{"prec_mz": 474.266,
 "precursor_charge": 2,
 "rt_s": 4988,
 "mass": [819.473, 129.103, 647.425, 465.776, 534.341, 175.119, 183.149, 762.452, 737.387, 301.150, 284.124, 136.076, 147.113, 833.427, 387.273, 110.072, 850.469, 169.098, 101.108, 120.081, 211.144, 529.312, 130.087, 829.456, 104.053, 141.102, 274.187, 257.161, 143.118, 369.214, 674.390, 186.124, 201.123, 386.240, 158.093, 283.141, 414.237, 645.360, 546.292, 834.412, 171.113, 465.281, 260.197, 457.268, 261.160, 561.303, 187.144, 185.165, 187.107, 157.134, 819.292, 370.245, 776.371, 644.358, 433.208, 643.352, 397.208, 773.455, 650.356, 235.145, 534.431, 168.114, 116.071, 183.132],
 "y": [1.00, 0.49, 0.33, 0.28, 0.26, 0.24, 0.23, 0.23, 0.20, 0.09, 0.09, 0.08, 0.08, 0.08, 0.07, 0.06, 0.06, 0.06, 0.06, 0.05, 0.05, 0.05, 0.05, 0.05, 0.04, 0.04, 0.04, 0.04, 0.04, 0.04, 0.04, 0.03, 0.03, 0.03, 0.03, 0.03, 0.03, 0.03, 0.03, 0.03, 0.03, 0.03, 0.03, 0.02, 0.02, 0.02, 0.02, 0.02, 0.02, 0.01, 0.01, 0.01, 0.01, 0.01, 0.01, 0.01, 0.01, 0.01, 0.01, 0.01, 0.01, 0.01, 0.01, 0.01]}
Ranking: {"PLSVM[Oxidation]VTGK": 0.55, "PISMTSALK": 0.25, "anything else": 0.20}
Different peptides fit this precursor.
Observed mass: 946.517 Da
Peaks accounted for (top candidate):
101.11 imm(K)
104.05 imm(M)
129.10 y1-H2O
130.09 y1-NH3
147.11 y1
183.15 a2
186.12 y2-H2O
187.11 y2-NH3
211.14 b2
386.24 y4-H2O
643.35 b6
650.36 y6
737.39 y7
850.47 y8

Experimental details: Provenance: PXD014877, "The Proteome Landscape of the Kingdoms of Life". Recorded for this sample: organism: Gallus gallus; fraction: high-pH fraction 7. The sample was digested using trypsin. Instrument = Q Exactive; fragmentation = HCD.